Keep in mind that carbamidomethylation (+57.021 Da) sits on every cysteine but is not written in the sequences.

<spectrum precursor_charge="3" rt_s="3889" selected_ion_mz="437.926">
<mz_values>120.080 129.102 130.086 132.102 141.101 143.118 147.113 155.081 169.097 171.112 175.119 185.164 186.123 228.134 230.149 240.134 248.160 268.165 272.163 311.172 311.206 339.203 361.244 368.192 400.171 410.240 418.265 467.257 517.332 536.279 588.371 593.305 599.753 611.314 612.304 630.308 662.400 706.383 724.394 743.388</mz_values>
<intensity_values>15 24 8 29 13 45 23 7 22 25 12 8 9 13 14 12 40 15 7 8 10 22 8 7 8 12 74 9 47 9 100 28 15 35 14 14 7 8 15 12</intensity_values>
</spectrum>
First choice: APAVAGSGIAVGLTK [99%]
Modified residues: none | Molecular formula: C58H102N16O18 | Calculated mass: 1310.7558 Da | Intensity explained: 79% | Bonds covered: 12 of 14 | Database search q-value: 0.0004 | Source protein: 60S ribosomal protein L36 (AXG93_2839s1360, A0A176VE10) | Protein positions: 2-16 | Observed mass: 1310.756 Da
Marked peaks:
129.102,y1-H2O
130.086,y1-NH3
141.101,a2
143.118,internal AV-CO
147.113,y1
169.097,b2
171.112,internal AV
228.134,internal VAG
230.149,y2-H2O
240.134,b3
248.160,y2
268.165,internal PAV
272.163,internal GLT
311.206,a4
339.203,b4
361.244,y3
410.240,b5
418.265,y4
467.257,b6
517.332,y5
536.279,b7-H2O
588.371,y6
593.305,b8-H2O
611.314,b8
706.383,b9-H2O
724.394,b9

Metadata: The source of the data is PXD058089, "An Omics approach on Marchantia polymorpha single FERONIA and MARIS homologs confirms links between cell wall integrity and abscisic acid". Species sampled: Marchantia polymorpha. Digestion enzyme: trypsin. MS2 spectra: HCD, acquired on Q Exactive Plus.